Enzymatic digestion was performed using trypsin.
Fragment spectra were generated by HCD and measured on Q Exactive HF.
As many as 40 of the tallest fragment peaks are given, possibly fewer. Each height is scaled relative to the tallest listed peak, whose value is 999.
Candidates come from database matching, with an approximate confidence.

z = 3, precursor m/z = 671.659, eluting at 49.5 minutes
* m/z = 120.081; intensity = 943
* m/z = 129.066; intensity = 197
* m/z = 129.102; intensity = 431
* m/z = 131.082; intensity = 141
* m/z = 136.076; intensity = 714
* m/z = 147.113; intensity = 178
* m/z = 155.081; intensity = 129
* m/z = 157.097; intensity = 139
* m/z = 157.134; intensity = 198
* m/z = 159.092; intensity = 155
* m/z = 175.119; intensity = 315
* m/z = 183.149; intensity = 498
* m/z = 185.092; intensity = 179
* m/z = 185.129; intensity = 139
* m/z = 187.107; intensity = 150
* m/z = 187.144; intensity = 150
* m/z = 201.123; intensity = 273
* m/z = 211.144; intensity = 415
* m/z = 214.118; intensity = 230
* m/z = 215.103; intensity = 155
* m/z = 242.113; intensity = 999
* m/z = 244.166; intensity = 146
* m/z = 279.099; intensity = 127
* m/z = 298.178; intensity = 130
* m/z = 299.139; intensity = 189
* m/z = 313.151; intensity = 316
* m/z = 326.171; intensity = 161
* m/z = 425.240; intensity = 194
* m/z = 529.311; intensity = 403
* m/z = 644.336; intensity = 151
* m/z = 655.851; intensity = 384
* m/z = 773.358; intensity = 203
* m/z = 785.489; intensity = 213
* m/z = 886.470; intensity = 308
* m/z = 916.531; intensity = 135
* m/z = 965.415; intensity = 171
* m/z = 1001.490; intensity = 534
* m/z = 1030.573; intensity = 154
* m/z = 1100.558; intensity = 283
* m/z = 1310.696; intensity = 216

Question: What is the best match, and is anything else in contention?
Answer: (+42.01)-AQASGMDPLVDIEDERPK
Probability: 0.99
Competing matches: n/a

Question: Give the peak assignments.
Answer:
ion	m/z
y1-H2O	129.102
y1	147.113
a2	214.118
b2	242.113
y2	244.166
b3	313.151
int. DPL	326.171
int. DPLV	425.240
y4	529.311
y5	644.336
y11++	655.851
y7	886.470
y8	1001.490
y9	1100.558
y11	1310.696

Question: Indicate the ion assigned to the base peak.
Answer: Peak m/z 242.113 -> b2: the first 2 residues (AQ), charge 1+.

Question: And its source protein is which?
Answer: Sodium-dependent neutral amino acid transporter B(0)AT3 (Slc6a18, O88576), residues 2 to 19.

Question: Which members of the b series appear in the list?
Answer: b2 and b3.

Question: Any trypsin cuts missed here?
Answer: No missed cleavages.